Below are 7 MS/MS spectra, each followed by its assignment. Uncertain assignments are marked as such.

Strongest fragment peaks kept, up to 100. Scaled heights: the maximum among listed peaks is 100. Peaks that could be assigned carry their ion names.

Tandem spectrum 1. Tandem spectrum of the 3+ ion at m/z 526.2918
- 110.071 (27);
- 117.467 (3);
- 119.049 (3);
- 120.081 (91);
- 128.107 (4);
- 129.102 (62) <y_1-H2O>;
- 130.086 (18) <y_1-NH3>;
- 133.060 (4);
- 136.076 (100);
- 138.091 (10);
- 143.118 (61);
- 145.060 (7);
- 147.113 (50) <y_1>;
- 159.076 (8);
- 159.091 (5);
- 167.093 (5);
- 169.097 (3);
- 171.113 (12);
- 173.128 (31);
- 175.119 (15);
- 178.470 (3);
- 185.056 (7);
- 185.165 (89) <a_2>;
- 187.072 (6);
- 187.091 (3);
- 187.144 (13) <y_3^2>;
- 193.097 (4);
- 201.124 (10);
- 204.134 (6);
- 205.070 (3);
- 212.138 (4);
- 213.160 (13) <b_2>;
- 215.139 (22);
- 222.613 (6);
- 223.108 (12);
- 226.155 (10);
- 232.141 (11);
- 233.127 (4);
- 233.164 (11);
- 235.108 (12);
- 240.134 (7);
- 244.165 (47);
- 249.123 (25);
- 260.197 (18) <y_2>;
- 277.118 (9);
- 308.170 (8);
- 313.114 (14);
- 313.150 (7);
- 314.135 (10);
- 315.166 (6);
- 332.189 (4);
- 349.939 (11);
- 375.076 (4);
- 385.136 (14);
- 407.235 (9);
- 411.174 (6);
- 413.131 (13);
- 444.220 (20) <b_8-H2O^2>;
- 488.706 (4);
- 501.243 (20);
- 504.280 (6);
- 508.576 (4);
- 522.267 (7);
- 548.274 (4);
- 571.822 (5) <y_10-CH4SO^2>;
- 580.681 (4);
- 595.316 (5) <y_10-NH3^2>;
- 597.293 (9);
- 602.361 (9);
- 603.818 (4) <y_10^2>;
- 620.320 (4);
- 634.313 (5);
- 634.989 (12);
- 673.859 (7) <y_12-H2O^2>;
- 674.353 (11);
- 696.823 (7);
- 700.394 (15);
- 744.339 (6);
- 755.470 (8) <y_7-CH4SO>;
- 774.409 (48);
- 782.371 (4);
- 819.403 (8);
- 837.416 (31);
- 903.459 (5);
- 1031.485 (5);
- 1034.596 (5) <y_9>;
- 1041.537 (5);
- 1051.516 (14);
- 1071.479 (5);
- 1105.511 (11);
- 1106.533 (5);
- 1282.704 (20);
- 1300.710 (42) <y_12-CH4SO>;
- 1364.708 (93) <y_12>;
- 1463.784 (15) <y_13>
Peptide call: LVGTD(cam)SKM(ox)DIALLK, probability 50%; alternatively LVGTDSKM(ox)D(cam)IALLK, probability 5%; alternatively (cam)-LVGTDSKM(ox)DIALLK, probability 5%
Localization is not certain.

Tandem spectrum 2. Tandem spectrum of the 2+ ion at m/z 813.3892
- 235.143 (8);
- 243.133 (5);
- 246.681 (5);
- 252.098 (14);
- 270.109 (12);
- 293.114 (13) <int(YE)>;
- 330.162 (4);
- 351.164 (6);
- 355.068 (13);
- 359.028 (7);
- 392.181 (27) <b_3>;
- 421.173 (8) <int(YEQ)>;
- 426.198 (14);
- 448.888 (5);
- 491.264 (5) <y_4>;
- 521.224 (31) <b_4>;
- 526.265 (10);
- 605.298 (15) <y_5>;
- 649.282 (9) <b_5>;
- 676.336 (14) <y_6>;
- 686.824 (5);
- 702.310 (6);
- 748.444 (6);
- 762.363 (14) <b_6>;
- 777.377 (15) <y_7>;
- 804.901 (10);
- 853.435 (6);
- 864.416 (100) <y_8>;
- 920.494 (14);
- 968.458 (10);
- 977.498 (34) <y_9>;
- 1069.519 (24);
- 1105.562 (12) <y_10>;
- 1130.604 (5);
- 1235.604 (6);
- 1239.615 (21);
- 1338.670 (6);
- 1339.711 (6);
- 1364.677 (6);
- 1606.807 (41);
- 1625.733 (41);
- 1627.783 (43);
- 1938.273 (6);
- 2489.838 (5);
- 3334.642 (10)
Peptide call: (fo)-TVYEQISTANTNTR, probability 80%; alternatively T(fo)VYEQISTANTNTR, probability 5%
Localization is not certain.

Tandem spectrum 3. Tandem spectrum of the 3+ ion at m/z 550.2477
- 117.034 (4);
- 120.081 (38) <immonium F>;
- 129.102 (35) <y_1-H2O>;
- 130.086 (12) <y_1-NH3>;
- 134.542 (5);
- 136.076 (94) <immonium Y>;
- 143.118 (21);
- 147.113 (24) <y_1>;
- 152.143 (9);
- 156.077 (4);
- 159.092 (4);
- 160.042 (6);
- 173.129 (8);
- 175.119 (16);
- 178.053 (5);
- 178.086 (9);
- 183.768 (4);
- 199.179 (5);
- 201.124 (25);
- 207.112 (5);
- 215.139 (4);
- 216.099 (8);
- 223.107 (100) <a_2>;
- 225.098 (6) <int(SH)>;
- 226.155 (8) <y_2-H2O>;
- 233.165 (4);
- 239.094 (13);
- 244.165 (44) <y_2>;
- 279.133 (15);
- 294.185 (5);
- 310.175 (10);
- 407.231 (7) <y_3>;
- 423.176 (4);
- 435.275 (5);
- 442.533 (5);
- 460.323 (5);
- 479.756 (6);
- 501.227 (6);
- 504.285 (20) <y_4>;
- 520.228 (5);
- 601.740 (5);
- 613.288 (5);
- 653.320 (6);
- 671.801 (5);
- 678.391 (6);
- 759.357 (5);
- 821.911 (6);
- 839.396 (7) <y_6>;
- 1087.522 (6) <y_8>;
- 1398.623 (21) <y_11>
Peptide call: SYSSHTFD(cam)YPYPK, probability 70%

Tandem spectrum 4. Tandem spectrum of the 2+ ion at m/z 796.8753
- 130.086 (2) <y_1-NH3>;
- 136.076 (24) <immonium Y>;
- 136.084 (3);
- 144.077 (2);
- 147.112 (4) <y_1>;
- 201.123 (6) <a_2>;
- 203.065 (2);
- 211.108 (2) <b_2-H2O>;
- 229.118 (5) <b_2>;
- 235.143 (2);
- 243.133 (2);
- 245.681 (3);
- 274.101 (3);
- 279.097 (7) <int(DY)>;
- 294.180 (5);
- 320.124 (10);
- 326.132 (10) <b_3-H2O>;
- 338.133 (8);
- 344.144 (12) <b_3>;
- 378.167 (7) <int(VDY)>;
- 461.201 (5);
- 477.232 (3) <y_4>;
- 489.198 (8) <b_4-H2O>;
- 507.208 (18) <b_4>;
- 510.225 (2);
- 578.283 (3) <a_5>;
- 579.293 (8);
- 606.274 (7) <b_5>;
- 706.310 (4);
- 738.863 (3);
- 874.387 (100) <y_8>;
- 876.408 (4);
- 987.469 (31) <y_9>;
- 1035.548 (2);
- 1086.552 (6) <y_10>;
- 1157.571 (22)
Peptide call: EVDYVIPANDD(cam)ASK, probability 65%; alternatively EVDYVIPAND(cam)DASK, probability 5%
Localization is not certain.

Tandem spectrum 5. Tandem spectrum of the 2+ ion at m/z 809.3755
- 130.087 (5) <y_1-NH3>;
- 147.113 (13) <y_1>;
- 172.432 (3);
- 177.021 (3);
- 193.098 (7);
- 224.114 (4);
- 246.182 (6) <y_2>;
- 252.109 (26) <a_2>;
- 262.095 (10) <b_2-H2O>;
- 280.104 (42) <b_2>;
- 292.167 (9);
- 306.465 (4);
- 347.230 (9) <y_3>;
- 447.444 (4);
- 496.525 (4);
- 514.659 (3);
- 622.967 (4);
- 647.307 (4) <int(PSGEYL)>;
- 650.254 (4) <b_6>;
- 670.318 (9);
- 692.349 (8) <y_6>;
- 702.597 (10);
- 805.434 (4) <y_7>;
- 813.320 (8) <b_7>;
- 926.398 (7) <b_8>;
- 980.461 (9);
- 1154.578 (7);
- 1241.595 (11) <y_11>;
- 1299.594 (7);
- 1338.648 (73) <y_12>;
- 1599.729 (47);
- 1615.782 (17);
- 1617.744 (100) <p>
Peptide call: (fo)-NHPSGEYLSEETVK, probability 45%; alternatively (fo)-NHPSGEYISEETVK, probability 45%
I/L variants: identical fragment masses.

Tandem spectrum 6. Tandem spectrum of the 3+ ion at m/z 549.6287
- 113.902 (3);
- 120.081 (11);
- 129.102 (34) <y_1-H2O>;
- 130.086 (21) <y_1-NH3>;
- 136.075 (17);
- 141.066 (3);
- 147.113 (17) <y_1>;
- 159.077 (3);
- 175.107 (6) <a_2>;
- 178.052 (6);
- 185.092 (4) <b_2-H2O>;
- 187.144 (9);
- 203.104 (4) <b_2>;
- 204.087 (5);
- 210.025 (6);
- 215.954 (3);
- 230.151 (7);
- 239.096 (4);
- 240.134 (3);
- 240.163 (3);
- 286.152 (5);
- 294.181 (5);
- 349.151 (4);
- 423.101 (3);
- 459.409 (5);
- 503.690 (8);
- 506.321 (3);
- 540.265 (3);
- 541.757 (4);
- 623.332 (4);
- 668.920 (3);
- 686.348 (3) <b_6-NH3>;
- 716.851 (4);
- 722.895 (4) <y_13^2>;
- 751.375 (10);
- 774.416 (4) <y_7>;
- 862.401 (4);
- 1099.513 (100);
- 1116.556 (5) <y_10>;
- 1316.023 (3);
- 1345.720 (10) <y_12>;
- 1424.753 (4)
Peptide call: TTVTKD(cam)GLNLQGTNK, probability 35%

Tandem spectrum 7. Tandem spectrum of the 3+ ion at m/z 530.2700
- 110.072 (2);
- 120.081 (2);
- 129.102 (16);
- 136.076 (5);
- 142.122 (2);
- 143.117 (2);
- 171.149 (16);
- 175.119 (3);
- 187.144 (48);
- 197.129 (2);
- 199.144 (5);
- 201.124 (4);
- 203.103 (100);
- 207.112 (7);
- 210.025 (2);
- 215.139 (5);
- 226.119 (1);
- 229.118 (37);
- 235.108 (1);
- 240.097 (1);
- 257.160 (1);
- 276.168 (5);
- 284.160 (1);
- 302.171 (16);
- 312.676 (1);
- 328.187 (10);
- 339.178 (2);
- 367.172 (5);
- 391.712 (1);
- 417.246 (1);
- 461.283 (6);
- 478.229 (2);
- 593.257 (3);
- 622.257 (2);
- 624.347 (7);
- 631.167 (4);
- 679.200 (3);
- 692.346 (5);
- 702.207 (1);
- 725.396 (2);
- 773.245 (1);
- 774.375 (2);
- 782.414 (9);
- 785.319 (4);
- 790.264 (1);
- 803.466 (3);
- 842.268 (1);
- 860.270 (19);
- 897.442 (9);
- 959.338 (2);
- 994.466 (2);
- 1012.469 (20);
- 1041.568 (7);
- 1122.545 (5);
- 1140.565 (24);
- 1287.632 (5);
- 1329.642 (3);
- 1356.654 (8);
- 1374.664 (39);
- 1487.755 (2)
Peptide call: no peptide assigned

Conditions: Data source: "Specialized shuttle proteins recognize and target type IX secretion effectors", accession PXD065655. Species: Flavobacterium johnsoniae. The proteins had been digested by trypsin. Acquisition instrument: Q Exactive Plus. Peaks come from MaxQuant's processed lists, in which most multiply charged fragments are given as 1+.